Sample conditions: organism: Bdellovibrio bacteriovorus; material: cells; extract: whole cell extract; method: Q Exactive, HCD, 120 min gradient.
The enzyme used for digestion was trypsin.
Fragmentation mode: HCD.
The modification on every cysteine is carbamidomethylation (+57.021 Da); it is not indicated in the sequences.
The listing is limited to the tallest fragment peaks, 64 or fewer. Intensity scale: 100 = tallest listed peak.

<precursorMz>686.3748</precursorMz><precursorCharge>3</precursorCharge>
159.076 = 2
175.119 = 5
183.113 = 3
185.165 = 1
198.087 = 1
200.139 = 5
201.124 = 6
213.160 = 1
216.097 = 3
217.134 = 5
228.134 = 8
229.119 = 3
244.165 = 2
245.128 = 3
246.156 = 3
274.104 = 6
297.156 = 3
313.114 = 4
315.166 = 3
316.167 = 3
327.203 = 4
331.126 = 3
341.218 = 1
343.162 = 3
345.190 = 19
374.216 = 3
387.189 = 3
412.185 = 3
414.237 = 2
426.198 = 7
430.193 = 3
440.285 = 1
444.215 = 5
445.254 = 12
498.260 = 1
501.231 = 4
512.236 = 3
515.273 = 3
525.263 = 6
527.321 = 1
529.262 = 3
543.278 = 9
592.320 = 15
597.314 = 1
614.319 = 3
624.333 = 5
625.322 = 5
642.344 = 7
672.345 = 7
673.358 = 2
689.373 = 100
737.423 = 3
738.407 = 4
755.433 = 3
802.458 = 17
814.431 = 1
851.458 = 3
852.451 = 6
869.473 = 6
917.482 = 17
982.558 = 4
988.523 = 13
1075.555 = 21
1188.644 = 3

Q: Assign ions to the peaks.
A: internal-SA = 159.076, y1 = 175.119, internal-VL-CO = 185.165, internal-NT-H2O = 198.087, internal-LN-CO = 200.139, a2 = 201.124, internal-VL = 213.160, internal-NT = 216.097, internal-PF-CO = 217.134, internal-LN = 228.134, b2 = 229.119, internal-PF = 245.128, y2 = 246.156, internal-SAD = 274.104, internal-DNT-H2O = 313.114, a3 = 315.166, internal-PFA = 316.167, internal-VLN = 327.203, internal-DNT = 331.126, internal-LNI = 341.218, b3 = 343.162, y6^2 = 345.190, y3 = 374.216, internal-ISAD = 387.189, internal-NTVV = 414.237, b4-H2O = 426.198, internal-DNTV = 430.193, internal-VLNI = 440.285, y4 = 445.254, b5-H2O = 525.263, b5 = 543.278, y5 = 592.320, b6-H2O = 624.333, b6-NH3 = 625.322, b6 = 642.344, y6-NH3 = 672.345, y6 = 689.373, b7-H2O = 737.423, b7-NH3 = 738.407, b7 = 755.433, y7 = 802.458, b8-H2O = 851.458, b8-NH3 = 852.451, b8 = 869.473, y8 = 917.482, b9 = 982.558, y9 = 988.523, y10 = 1075.555, y11 = 1188.644

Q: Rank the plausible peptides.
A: LDNTVVLNISADLPFAQAR
Assignment confidence: high
Other contenders: n/a

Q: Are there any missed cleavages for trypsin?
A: Missed cleavages: none.